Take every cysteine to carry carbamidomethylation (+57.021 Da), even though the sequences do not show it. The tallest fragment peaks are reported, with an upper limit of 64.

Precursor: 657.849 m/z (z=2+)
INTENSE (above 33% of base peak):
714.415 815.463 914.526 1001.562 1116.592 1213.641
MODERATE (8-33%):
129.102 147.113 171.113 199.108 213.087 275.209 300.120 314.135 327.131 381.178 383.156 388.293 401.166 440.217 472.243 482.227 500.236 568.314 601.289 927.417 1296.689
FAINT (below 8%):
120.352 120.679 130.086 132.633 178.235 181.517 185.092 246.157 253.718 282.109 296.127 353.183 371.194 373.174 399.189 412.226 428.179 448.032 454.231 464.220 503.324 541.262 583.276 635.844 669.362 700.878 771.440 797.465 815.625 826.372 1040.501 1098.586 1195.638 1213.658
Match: TPDSVTPNDLKK (99%)
PTMs: none
Elemental formula: C56H95N15O21
Theoretical neutral mass: 1313.6827 Da
Intensity explained: 89%
Bonds covered: 10 of 11
Taxon: Trichoplusia ni
Observed mass: 1313.683 Da
Residues whose order the peaks leave open: P7-N8
Assignments:
129.102: y1-H2O
130.086: y1-NH3
147.113: y1
171.113: a2
185.092: int. PD-CO
199.108: b2
213.087: int. PD
275.209: y2
282.109: int. PDS-H2O
296.127: b3-H2O
300.120: int. PDS
314.135: b3
327.131: int. PND
373.174: a4
383.156: b4-H2O
388.293: y3
399.189: int. PDSV
401.166: b4
428.179: int. TPND
440.217: int. PNDL
472.243: a5
482.227: b5-H2O
500.236: b5
503.324: y4
568.314: int. PNDLK
583.276: b6-H2O
601.289: b6
714.415: y6
815.463: y7
914.526: y8
927.417: b9
1001.562: y9
1040.501: b10
1098.586: y10-H2O
1116.592: y10
1195.638: y11-H2O
1213.641: y11

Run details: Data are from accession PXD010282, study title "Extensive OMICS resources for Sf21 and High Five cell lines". Species in the dataset: Spodoptera frugiperda and Trichoplusia ni. Experimental condition: strain: High Five; material: cells; extract: tryptic peptides, high pH reversed-phase prefractionated; method: MaxQuant Andromeda peak list, HCD FTMS. The proteins underwent trypsin digestion. Note that fragments of known charge are reported as if singly charged.